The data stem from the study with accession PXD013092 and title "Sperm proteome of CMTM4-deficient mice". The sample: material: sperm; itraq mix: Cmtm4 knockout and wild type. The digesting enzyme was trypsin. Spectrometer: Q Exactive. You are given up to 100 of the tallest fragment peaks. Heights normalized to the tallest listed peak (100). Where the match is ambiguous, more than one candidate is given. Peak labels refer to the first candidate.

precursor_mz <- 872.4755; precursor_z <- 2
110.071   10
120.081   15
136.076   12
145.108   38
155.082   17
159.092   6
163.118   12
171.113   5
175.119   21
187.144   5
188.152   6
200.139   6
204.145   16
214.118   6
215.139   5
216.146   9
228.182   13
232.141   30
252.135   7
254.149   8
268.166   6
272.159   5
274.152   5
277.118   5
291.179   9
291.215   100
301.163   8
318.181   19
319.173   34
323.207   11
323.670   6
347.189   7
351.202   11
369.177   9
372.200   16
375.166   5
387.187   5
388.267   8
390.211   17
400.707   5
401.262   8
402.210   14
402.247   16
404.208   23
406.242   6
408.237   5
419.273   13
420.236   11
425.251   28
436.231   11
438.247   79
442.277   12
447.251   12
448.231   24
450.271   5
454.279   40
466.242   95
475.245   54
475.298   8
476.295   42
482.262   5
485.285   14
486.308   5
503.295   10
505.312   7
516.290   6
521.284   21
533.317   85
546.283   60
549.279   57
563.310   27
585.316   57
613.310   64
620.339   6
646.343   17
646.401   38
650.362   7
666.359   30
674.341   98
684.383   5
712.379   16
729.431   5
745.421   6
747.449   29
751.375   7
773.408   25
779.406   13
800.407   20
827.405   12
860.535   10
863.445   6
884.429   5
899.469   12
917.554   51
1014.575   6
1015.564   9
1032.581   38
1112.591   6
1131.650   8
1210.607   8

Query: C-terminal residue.
K, lysine.

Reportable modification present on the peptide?
Yes; an iTRAQ 4-plex tag on the N-terminus and an iTRAQ 4-plex tag on K13.

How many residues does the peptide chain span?
13 residues long.

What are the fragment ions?
120.081 -> imm. F; 136.076 -> imm. Y; 145.108 -> whole tag; 204.145 -> a_1; 232.141 -> b_1; 291.215 -> y_1; 372.200 -> b_3-H2O; 390.211 -> b_3; 454.279 -> y_2; 475.298 -> a_4; 485.285 -> b_4-H2O; 503.295 -> b_4; 650.362 -> b_5; 666.359 -> y_4; 712.379 -> y_11-H2O++; 779.406 -> b_6

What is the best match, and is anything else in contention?
#1 [+144.1021]-SASLFEVTVPDYK[+144.1021] (very strong, 99%)

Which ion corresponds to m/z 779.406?
m/z 779.406 is identified as b_6, representing the first 6 residues (SASLFE), charge 1+.

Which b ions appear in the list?
b1, b3, b4, b5 and b6.